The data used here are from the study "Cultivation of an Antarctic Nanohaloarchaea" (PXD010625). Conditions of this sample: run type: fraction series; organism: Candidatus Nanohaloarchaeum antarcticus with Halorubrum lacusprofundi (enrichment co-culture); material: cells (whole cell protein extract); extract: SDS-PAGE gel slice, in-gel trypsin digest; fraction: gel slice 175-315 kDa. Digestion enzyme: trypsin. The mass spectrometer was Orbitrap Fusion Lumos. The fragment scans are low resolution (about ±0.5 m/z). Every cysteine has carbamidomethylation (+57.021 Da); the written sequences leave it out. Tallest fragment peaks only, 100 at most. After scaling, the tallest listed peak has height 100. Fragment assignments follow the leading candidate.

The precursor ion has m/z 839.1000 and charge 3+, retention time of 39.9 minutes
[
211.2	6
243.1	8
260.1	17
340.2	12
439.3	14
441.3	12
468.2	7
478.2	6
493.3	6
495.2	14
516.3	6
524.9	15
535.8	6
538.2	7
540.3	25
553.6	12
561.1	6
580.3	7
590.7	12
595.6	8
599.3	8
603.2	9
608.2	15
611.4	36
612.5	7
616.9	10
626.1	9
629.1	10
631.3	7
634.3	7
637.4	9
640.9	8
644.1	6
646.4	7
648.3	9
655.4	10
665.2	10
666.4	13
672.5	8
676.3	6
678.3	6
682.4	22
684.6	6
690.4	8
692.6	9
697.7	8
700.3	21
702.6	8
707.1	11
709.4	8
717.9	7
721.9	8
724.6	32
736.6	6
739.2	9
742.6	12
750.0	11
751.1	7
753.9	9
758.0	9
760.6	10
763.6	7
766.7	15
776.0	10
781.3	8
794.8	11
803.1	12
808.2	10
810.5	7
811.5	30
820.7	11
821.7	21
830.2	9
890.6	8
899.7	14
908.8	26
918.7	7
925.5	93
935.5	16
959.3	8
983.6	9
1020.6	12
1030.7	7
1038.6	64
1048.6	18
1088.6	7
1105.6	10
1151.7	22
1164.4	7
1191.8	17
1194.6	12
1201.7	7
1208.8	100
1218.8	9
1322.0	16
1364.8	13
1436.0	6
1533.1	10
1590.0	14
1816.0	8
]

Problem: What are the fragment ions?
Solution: 439.3 -> y3 | 540.3 -> y4 | 611.4 -> y5 | 724.6 -> y6 | 811.5 -> y7 | 925.5 -> y8 | 1038.6 -> y9 | 1151.7 -> y10 | 1322.0 -> y12 | 1436.0 -> y13 | 1590.0 -> y15 | 1816.0 -> y17 | 908.8 -> y17++ | 959.3 -> y18++ | 260.1 -> b2 | 599.3 -> b5 | 700.3 -> b6 | 983.6 -> b9 | 1194.6 -> b11 | 1364.8 -> b13 | 1020.6 -> y9-H2O | 758.0 -> y14-H2O++ | 899.7 -> y17-H2O++ | 682.4 -> b6-H2O | 672.5 -> a6 | 1208.8 -> y22++ or y11 | 612.5 -> y5 iso1

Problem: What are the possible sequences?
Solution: VCPIETPEGPNIGLINSLATYTR (near certain)

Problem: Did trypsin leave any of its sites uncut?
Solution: Missed sites: 0.

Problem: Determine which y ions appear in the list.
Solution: y3, y4, y5, y6, y7, y8, y9, y10, y12, y13, y15, y17 and y18.

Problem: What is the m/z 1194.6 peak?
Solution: For m/z 1194.6, the assignment is b11: the first 11 residues (VCPIETPEGPN), charge 1+.

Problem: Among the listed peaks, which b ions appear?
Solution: b2, b5, b6, b9, b11 and b13.